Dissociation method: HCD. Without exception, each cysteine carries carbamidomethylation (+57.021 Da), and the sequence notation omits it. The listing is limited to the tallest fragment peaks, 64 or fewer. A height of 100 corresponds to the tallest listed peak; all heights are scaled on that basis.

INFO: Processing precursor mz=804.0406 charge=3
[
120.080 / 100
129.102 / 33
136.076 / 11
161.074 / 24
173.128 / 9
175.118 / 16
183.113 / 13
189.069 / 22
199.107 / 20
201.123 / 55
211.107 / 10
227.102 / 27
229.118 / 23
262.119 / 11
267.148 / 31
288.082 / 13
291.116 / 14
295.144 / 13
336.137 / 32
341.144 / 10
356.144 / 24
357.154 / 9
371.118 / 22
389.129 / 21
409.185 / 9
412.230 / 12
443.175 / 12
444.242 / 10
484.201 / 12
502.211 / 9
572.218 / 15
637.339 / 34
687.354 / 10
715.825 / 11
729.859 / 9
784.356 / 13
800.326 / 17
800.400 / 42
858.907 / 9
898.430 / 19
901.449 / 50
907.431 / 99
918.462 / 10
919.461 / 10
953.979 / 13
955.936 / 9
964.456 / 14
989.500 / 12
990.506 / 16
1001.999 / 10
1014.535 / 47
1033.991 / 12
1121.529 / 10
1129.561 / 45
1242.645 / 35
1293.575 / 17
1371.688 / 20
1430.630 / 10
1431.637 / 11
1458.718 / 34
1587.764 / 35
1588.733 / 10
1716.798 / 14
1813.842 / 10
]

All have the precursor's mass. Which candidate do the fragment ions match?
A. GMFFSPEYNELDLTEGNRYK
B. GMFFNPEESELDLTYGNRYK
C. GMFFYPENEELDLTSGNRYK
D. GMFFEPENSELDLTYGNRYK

B = GMFFNPEESELDLTYGNRYK. Ion matches (b and y): 4 for A, 17 for B, 4 for C and 12 for D.

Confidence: 99%
Fragment matches:
637.339 → y_5+
800.400 → y_6+
901.449 → y_7+
1014.535 → y_8+
1129.561 → y_9+
1242.645 → y_10+
1371.688 → y_11+
1458.718 → y_12+
729.859 → y_12++
1587.764 → y_13+
1716.798 → y_14+
858.907 → y_14++
1813.842 → y_15+
907.431 → y_15++
964.456 → y_16++
189.069 → b_2+
336.137 → b_3+
129.102 → y_1-H2O+
898.430 → y_15-H2O++
955.936 → y_16-NH3++
161.074 → a_2+
199.107 → PE-CO internal
201.123 → LD-CO internal
227.102 → PE internal
229.118 → LD internal
262.119 → FN internal
267.148 → FF-CO internal
295.144 → FF internal
341.144 → NPE internal
356.144 → PEE internal
409.185 → FFN internal
443.175 → PEES internal
572.218 → PEESE internal
120.080 → Imm-F
136.076 → Imm-Y